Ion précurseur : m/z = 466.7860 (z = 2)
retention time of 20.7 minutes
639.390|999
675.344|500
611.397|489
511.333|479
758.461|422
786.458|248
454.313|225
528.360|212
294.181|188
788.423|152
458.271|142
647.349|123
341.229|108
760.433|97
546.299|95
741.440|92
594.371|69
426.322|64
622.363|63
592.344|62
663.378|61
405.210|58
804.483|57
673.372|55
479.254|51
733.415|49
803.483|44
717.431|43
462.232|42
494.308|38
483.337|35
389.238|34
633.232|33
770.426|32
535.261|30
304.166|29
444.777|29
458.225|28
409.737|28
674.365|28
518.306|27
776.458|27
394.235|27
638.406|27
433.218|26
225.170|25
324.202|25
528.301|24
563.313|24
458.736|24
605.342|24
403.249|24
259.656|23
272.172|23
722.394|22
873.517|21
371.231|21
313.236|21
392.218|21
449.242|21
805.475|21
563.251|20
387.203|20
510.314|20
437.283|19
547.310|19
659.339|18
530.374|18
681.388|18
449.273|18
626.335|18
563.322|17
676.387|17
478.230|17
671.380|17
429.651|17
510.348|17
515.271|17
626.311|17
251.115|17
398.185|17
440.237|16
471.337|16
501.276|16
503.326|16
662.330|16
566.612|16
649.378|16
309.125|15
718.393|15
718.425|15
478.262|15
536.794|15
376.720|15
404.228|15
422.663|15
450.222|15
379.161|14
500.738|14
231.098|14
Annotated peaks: 294.181: y2, 479.254: y4, 592.344: y5, 663.378: y6, 776.458: y7, 341.229: b3, 454.313: b4, 511.333: b5, 639.390: b6, 786.458: b7, 404.228: y3-H2O, 405.210: y3-NH3, 462.232: y4-NH3, 324.202: b3-NH3, 437.283: b4-NH3, 494.308: b5-NH3, 622.363: b6-NH3, 313.236: a3, 483.337: a5, 611.397: a6, 758.461: a7, 458.271: prec-NH3++
Ranked matches:
1) RIALGQFK [high]
Formula: C43H73N13O10
Intensity explained: 56%
Bond coverage: 7 of 7
Observed mass: 931.557 Da
Order not fixed by the main ion series: none

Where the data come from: The sample was sourced from Flavobacterium sp. F52. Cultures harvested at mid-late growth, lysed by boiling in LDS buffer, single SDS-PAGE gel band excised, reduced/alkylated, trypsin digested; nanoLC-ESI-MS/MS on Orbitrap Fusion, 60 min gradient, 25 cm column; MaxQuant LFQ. The sample: strain: DSM2064 (UW101); material: whole cells; medium: minimal A medium with glucose. Cleaved with trypsin. Instrument = Orbitrap Fusion.